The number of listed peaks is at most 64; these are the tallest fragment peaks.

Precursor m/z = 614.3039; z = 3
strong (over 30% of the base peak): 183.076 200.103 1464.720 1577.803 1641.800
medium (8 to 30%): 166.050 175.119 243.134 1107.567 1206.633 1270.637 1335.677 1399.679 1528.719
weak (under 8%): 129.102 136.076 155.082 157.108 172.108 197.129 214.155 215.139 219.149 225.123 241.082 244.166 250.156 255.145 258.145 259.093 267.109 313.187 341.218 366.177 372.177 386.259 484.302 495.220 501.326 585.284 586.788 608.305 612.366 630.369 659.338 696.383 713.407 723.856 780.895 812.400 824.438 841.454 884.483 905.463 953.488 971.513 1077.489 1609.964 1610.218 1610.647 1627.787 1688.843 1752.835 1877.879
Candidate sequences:
1) AQLEEVHEQM[Oxidation]EGLRR - 99%
Modified residues: oxidation on M10
Calculated monoisotopic mass: 1839.8897 Da
Intensity explained: 82%
Measured neutral mass: 1839.890 Da
Stretches of unproven order: A1-Q2, V6-E8, Q9-M10, G12-R14
What each peak is: 157.108: y1-H2O | 172.108: a2 | 175.119: y1 | 183.076: b2-NH3 | 200.103: b2 | 215.139: int. LE-CO | 225.123: int. LE-H2O | 241.082: int. EE-H2O | 243.134: int. LE | 259.093: int. EE | 267.109: int. HE | 313.187: b3 | 366.177: int. EVH | 372.177: int. LEE | 484.302: y4-NH3 | 495.220: int. EEVH | 501.326: y4 | 608.305: prec-H2O+++ | 630.369: y5 | 713.407: y6-CH4SO | 812.400: y13-H2O++ | 905.463: y7 | 1107.567: y9-CH4SO | 1206.633: y10-CH4SO | 1270.637: y10 | 1335.677: y11-CH4SO | 1399.679: y11 | 1464.720: y12-CH4SO | 1528.719: y12 | 1577.803: y13-CH4SO | 1641.800: y13 | 1752.835: y14-NH3

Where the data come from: In terms of species, the sample is from Schistosoma mansoni. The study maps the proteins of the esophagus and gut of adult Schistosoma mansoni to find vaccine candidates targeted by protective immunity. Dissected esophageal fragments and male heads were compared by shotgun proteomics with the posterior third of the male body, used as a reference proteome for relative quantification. Sample details: material: esophageal fragment; time: adult, 45 days after mouse infection. Digestion enzyme: trypsin.